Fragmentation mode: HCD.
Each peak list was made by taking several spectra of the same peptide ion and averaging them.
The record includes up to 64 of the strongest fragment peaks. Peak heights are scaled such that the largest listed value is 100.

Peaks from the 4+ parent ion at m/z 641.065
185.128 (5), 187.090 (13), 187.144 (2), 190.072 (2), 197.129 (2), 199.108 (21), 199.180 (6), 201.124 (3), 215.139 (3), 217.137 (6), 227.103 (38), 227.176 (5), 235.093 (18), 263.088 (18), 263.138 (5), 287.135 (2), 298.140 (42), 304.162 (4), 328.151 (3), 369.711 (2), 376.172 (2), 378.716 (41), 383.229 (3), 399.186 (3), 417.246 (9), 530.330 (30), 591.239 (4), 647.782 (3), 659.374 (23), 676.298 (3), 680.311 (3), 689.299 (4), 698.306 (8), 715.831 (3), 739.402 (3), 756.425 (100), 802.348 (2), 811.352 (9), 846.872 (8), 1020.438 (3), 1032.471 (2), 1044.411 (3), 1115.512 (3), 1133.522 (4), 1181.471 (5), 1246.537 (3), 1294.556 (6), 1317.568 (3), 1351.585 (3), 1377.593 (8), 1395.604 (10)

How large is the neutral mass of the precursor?
2560.231 Da, i.e. (m/z − 1.00728) × 4.

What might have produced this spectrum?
{"MMIDEDTHAHLTPEAIPELLER": "very high, 99%"}

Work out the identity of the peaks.
| m/z | ion |
|---|---|
| 185.13 | internal AI |
| 187.14 | internal LT-CO |
| 197.13 | internal LT-H2O |
| 199.11 | internal TP |
| 199.18 | internal LL-CO |
| 215.14 | internal LT |
| 227.10 | internal PE |
| 227.18 | internal LL |
| 235.09 | a_2 |
| 263.09 | b_2 |
| 287.14 | y_2-NH3 |
| 298.14 | internal PEA |
| 304.16 | y_2 |
| 328.15 | internal TPE |
| 369.71 | y_6-H2O^2+ |
| 376.17 | b_3 |
| 378.72 | y_6^2+ |
| 399.19 | internal TPEA |
| 417.25 | y_3 |
| 530.33 | y_4 |
| 591.24 | b_10^2+ |
| 647.78 | b_11^2+ |
| 659.37 | y_5 |
| 689.30 | b_12-H2O^2+ |
| 698.31 | b_12^2+ |
| 739.40 | y_6-NH3 |
| 756.43 | y_6 |
| 802.35 | b_14-H2O^2+ |
| 811.35 | b_14^2+ |
| 846.87 | b_15^2+ |
| 1044.41 | b_9 |
| 1181.47 | b_10 |
| 1294.56 | b_11 |
| 1377.59 | b_12-H2O |
| 1395.60 | b_12 |

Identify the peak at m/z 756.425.
That's y_6 at m/z 756.425, in other words the last 6 residues (PELLER), charge 1+.

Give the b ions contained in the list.
b2, b3, b9, b10, b11, b12, b14 and b15.

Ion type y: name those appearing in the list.
y2, y3, y4, y5 and y6.

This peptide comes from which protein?
NADH-quinone oxidoreductase subunit E (nuoE, P0AFD1), residues 143 to 164.